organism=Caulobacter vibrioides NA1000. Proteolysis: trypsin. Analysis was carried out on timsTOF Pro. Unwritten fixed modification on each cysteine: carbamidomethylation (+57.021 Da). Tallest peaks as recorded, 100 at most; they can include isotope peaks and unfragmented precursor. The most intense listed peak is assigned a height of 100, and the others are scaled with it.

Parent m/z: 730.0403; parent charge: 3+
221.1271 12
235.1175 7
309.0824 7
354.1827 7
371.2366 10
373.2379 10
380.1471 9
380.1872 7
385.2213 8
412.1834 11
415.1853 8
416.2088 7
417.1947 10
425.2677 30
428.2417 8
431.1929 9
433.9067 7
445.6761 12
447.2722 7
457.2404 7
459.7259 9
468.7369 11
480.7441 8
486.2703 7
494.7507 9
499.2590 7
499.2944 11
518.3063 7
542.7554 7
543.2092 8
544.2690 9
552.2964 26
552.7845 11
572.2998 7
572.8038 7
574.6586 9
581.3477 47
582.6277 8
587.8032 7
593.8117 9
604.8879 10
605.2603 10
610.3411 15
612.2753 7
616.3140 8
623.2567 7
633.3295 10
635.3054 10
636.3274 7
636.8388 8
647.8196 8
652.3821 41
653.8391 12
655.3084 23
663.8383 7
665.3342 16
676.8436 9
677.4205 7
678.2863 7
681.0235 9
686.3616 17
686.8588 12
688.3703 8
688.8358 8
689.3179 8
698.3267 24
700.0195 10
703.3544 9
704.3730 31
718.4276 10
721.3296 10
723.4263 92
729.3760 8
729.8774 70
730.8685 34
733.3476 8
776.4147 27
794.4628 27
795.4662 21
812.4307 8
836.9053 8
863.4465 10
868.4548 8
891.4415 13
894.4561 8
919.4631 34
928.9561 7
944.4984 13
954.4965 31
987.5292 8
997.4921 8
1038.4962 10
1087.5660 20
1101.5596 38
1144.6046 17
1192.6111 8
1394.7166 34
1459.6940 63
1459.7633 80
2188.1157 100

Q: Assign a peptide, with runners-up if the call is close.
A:
1. VPHLADAASGPAFCAAAGVLHR [99%]

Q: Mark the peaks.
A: 425.2677 is y3, 447.2722 is b4, 518.3063 is b5, 581.3477 is y5, 633.3295 is b6, 652.3821 is y6, 663.8383 is y13^2, 686.3616 is b7-H2O, 688.8358 is b14-H2O^2, 704.3730 is b7, 723.4263 is y7, 733.3476 is b15^2, 794.4628 is y8, 795.4662 is y8 iso1, 919.4631 is b10, 954.4965 is y9, 1087.5660 is b12, 1101.5596 is y10, 2188.1157 is precursor

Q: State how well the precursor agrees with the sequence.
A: The error is -0.8 ppm relative to the theoretical m/z of 730.0409.

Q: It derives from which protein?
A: Cell division protein FtsA (ftsA, A0A0H3C9K0), residues 378 to 399.